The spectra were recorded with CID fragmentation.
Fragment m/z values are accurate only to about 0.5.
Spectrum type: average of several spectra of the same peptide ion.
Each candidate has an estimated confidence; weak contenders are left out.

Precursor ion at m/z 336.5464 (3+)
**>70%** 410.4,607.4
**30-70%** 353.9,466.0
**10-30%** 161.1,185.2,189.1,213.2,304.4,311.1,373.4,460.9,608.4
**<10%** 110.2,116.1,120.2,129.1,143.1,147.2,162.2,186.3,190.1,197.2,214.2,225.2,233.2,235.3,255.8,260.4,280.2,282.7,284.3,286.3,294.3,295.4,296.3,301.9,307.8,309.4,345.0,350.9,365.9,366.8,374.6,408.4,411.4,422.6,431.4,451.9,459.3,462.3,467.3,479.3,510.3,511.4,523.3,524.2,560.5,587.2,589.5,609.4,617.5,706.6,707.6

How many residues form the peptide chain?
Its length is 9 residues.

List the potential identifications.
STIVPHILK, firm

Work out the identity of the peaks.
161.1 is a2, 189.1 is b2, 255.8 is y4^2, 260.4 is y2, 304.4 is y5^2, 309.4 is b6-H2O^2, 353.9 is y6^2, 373.4 is y3, 410.4 is y7^2, 431.4 is b8^2, 460.9 is y8^2, 510.3 is y4, 511.4 is y4+i, 607.4 is y5, 608.4 is y5+i, 706.6 is y6, 707.6 is y6+i

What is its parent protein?
Phosphoglycerate mutase (gpm1, P36623), residues 146 to 154.

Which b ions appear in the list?
b2 and b8.